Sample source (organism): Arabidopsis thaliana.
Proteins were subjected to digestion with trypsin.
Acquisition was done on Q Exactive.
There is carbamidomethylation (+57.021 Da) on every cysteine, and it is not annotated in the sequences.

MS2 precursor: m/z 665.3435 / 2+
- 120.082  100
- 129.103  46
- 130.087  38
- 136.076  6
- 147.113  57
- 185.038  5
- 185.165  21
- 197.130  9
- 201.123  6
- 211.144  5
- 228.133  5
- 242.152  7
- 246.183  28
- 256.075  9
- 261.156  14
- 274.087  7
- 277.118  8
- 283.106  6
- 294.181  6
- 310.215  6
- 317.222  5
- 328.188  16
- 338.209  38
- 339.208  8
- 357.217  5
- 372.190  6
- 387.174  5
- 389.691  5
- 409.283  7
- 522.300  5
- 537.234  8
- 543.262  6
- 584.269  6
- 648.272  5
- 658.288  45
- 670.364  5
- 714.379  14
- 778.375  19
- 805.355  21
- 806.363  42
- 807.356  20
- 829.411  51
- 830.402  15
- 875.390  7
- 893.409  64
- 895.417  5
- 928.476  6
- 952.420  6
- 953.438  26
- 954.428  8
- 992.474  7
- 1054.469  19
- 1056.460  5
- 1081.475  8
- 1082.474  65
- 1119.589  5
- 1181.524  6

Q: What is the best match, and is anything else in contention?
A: [Gln->pyro-Glu]-QILVDLQM[Oxidation]ENK
How sure: secure, 99%

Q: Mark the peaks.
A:
ion	m/z
y1-H2O	129.10
y1-NH3	130.09
y1	147.11
a2	197.13
y2	261.16
a3	310.22
int. LVD	328.19
b3	338.21
y3-H2O	372.19
y6++	389.69
y4	537.23
y5-NH3	648.27
y6-CH4SO	714.38
y6	778.38
y7-CH4SO	829.41
y7-H2O	875.39
y7	893.41
y8-CH4SO	928.48
y8	992.47